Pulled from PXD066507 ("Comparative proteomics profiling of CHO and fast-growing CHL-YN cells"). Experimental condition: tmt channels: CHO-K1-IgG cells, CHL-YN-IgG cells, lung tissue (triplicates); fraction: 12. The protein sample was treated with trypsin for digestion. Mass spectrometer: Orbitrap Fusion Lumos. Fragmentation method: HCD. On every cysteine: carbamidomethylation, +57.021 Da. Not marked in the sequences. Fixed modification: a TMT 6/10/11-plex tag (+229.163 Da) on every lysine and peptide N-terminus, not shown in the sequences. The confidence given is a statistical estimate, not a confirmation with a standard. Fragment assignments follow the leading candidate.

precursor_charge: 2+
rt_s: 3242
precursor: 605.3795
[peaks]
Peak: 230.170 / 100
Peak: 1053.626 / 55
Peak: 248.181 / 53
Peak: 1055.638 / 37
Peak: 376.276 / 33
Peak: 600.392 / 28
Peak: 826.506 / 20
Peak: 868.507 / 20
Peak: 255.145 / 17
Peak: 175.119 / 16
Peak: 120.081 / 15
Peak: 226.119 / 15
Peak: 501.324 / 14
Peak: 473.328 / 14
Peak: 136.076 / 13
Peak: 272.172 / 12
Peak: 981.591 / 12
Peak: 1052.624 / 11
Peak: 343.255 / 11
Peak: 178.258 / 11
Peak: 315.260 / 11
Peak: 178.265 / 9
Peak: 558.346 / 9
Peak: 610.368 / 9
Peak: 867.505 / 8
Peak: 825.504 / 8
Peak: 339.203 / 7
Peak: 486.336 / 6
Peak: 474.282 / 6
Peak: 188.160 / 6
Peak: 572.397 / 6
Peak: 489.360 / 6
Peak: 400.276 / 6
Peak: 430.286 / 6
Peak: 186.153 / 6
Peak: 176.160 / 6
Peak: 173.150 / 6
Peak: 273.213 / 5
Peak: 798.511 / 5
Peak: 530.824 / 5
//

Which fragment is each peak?
230.170 intact tag, 600.392 b4, 255.145 y2-NH3, 175.119 y1, 501.324 b3, 473.328 a3, 272.172 y2, 343.255 b1, 315.260 a1, 610.368 y5, 867.505 y8, 825.504 b6, 339.203 internal PQI, 572.397 a4, 400.276 b2

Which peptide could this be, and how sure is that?
- LGTVPQIPR	0.99

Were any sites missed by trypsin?
No site was missed.

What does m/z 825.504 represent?
The ion b6 accounts for m/z 825.504: the first 6 residues (LGTVPQ), charge 1+.

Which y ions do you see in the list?
y1, y2, y5 and y8.

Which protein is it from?
Basement membrane-specific heparan sulfate proteoglycan core protein (Hspg2, A0A8C2N3A8), residues 189 to 197.